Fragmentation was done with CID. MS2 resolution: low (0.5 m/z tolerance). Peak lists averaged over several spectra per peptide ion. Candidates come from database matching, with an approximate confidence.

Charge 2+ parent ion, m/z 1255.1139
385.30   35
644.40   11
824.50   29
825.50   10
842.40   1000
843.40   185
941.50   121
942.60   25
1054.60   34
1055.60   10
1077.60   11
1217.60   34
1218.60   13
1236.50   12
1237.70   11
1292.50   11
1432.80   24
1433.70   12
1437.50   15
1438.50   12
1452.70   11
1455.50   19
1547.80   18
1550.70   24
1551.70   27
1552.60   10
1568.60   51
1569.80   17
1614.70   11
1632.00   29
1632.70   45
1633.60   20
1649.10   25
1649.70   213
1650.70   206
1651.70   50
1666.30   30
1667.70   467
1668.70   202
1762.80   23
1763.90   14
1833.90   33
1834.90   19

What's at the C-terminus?
The residue is arginine (R).

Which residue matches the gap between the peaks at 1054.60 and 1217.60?
The step is 163.00; tyrosine (Y) has residue mass 163.06 and matches it.

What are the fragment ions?
842.40 [y8]; 1667.70 [b15]; 1649.70 [b15-H2O]; 1668.70 [b15+i]; 941.50 [y9]; 1568.60 [b14]; 385.30 [y3]; 1217.60 [y11]; 1054.60 [y10]; 1833.90 [y17]; 824.50 [y8-H2O]; 1551.70 [b14-NH3]; 942.60 [y9+i]; 1550.70 [b14-H2O]; 1432.80 [y13]; 1762.80 [y16]; 1834.90 [y17+i]; 1763.90 [y16+i]; 1218.60 [y11+i]; 1433.70 [y13+i]; 644.40 [y6]; 1292.50 [b12]; 1552.60 [b14-NH3+i]; 1055.60 [y10+i]

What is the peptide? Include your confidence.
SEAQFIANTDSQYLVPTSGDPLR
Confidence in the match: near certain, 99%

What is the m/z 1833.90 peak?
m/z 1833.90 is y17: the last 17 residues (ANTDSQYLVPTSGDPLR), charge 1+.

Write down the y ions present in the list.
y3, y6, y8, y9, y10, y11, y13, y16 and y17.